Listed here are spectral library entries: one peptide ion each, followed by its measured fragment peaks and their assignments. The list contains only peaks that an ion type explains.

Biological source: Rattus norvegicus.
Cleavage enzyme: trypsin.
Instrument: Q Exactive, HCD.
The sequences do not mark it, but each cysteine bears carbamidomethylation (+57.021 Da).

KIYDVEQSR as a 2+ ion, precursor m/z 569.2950
#1 175.12(18) [y1]
#2 242.19(8) [b2]
#3 519.25(11) [y4]
#4 618.32(32) [y5]
#5 733.34(26) [y6]
#6 896.41(100) [y7]
#7 1009.49(33) [y8]
Match probability: 0.90

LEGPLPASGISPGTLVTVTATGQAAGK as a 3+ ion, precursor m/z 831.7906
#1 147.11(19) [y1]
#2 204.13(21) [y2]
#3 215.14(19) [a2]
#4 238.12(19) [internal-PAS-H2O]
#5 256.13(13) [internal-PAS]
#6 275.17(15) [y3]
#7 346.21(18) [y4]
#8 369.21(12) [internal-LPAS]
#9 482.30(14) [a5]
#10 510.29(27) [b5]
#11 513.27(10) [internal-PASGIS]
#12 531.29(36) [y6]
#13 632.34(48) [y7]
#14 678.38(10) [b7]
#15 703.37(47) [y8]
#16 765.42(9) [b8]
#17 786.41(9) [y9-H2O]
#18 804.42(100) [y9]
#19 903.49(34) [y10]
#20 986.53(10) [y11-H2O]
#21 1004.54(86) [y11]
#22 1022.55(40) [b11]
#23 1103.61(22) [y12]
#24 1259.66(28) [b14-H2O]
#25 1277.67(23) [b14]
#26 1390.76(16) [b15]
Match probability: 0.99

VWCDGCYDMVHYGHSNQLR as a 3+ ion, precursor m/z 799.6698
#1 159.09(71) [Imm-W]
#2 175.12(38) [y1]
#3 258.16(100) [a2]
#4 276.07(8) [internal-CD]
#5 286.15(89) [b2]
#6 333.09(22) [internal-CDG]
#7 446.19(13) [b3]
#8 530.30(10) [y4]
#9 556.27(21) [y9++]
#10 617.33(23) [y5]
#11 671.32(8) [y11++]
#12 728.84(12) [y12++]
#13 754.39(15) [y6]
#14 810.38(9) [y13++]
#15 811.42(67) [y7]
#16 890.40(12) [y14++]
#17 918.89(24) [y15++]
#18 974.48(75) [y8]
#19 976.42(27) [y16++]
#20 1047.92(15) [y17-NH3++]
#21 1056.43(54) [y17++]
#22 1111.54(93) [y9]
#23 1210.59(22) [y10]
#24 1341.64(15) [y11]
#25 1456.67(13) [y12]
Match probability: 0.99